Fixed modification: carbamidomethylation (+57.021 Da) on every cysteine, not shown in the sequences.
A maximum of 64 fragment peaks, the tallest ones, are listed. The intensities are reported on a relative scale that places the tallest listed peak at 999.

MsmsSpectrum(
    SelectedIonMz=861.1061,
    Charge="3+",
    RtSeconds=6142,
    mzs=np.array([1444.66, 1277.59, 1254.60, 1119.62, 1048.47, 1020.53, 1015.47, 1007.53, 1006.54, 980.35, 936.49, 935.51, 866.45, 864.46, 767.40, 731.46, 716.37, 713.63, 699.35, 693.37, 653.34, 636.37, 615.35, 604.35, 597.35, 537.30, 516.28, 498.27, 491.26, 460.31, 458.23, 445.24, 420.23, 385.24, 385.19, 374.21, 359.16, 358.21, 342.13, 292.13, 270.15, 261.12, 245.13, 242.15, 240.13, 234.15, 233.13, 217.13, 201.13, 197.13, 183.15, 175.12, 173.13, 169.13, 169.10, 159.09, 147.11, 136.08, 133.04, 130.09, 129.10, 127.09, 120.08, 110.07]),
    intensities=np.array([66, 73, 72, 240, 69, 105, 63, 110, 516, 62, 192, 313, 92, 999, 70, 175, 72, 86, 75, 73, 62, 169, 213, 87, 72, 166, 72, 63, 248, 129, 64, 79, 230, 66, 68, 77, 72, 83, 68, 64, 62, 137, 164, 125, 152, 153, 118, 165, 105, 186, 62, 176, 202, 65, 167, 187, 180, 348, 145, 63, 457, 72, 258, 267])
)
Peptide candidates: {"VSAPFITQETECVLAAPYLACLK": 0.90}
Molecular formula: C116H185N27O35S2
Precursor mass error: -0.1 ppm
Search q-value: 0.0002
Species: Apis mellifera
Neutral mass: 2580.296 Da
Order not shown by the fragments: V1-I6, T7-V13, C21-L22
Ions assigned: {"147.11": "y(1)", "420.23": "y(3)", "491.26": "y(4)", "604.35": "y(5)", "767.40": "y(6)", "864.46": "y(7)", "935.51": "y(8)", "1006.54": "y(9)", "1119.62": "y(10)", "615.35": "b(6)", "129.10": "y(1)-H2O", "130.09": "y(1)-NH3", "169.10": "b(2)-H2O", "240.13": "b(3)-H2O", "597.35": "b(6)-H2O", "1444.66": "b(13)-H2O", "217.13": "int PF-CO", "233.13": "int PY-CO", "245.13": "int PF", "261.12": "int PY", "358.21": "int PFI", "374.21": "int PYL", "445.24": "int APYL", "120.08": "immonium F", "133.04": "immonium C(cam)", "136.08": "immonium Y"}

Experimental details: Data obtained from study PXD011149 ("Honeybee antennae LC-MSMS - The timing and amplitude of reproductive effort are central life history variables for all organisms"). The sample material stems from Apis mellifera. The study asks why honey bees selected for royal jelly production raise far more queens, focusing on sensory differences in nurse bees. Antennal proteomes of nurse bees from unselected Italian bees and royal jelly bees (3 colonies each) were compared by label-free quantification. Protease: trypsin. Instrument for these spectra: Q Exactive.